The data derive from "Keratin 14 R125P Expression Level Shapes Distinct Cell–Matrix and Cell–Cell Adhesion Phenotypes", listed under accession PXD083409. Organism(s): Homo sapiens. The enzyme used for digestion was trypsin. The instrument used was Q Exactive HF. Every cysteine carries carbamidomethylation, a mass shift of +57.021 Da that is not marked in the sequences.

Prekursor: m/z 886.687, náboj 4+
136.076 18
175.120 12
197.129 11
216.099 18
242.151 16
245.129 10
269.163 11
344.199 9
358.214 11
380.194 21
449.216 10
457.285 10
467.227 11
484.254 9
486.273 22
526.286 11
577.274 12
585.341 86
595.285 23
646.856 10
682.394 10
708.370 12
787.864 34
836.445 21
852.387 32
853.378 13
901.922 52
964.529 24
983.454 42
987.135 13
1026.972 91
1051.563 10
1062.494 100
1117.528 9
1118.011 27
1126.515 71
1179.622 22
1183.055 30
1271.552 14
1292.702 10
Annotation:
immonium Y	136.076
y1	175.120
b2	197.129
internal QS	216.099
internal LQ	242.151
internal PF	245.129
b3	344.199
internal PFL	358.214
internal QPPG	380.194
b4	457.285
internal PPGQS	467.227
internal PFLQ	486.273
b5	585.341
internal PPGQSQ	595.285
b6	682.394
y13++	787.864
y14++	852.387
y15++	901.922
b9	964.529
y16++	983.454
y26+++	987.135
y17++	1026.972
b10	1051.563
y18++	1062.494
y19-NH3++	1118.011
y19++	1126.515
b11	1179.622
y20++	1183.055
y11	1271.552
b12	1292.702
First choice: VPFLQPPGQSQLQASYVEFRPSQGCSPGYYR (prob. 90%) or PVFLQPPGQSQLQASYVEFRPSQGCSPGYYR (prob. 10%)
PTMs: only the fixed ones
Molecular formula: C160H235N43O47S
Intensity explained: 88%
Backbone bonds with an ion: 17 of 30
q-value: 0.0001
Source protein: Isoform 1 of Laminin subunit alpha-3 (LAMA3, Q16787-1)
Location: 35-65
Protein's organism: Homo sapiens